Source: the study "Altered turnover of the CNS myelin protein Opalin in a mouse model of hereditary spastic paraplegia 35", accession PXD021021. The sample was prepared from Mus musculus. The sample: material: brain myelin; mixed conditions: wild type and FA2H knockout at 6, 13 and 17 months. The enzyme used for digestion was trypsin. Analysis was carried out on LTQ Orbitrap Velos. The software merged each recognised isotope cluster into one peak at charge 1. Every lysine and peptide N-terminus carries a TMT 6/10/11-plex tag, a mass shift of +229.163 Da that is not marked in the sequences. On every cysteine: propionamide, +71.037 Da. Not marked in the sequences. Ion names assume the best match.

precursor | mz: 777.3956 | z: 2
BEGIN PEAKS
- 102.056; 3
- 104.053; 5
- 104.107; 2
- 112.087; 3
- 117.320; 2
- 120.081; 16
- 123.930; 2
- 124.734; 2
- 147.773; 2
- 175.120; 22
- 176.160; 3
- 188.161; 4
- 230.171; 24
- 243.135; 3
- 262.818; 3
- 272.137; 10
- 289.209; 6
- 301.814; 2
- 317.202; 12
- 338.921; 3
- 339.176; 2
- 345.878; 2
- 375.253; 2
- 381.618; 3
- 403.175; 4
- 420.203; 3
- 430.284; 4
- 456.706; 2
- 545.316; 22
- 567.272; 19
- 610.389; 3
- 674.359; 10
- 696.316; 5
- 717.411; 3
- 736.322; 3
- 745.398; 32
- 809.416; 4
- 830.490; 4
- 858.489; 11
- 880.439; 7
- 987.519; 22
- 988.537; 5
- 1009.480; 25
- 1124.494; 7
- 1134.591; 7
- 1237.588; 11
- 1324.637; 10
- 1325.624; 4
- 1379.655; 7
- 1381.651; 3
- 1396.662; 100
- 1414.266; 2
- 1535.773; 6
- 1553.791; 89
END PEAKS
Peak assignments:
- 102.06: Imm-E
- 104.05: Imm-M
- 112.09: Imm-R-NH3
- 120.08: Imm-F
- 175.12: y1
- 230.17: cleaved tag
- 243.14: internal IE
- 272.14: y2-NH3
- 289.21: a1
- 317.20: b1
- 403.18: y3-NH3
- 420.20: y3
- 430.28: b2
- 545.32: b3
- 567.27: y4
- 674.36: b4
- 696.32: y5
- 745.40: b5
- 858.49: b6
- 880.44: y7
- 987.52: b7
- 1009.48: y8
- 1124.49: y9
- 1134.59: b8
- 1237.59: y10
- 1379.66: b10
- 1553.79: prec
Best candidate: SLDEAIEFMNR
Assignment confidence: near certain
Modified residues: only the fixed ones
Formula: C64[13C]4H109N16[15N]O22S
Share of listed intensity explained: 68%
From protein: Aldehyde dehydrogenase family 3 member B1 (Aldh3b1, Q80VQ0)
Protein's organism: Mus musculus
Measured neutral mass: 1552.777 Da
Order not fixed by the main ion series: M9-N10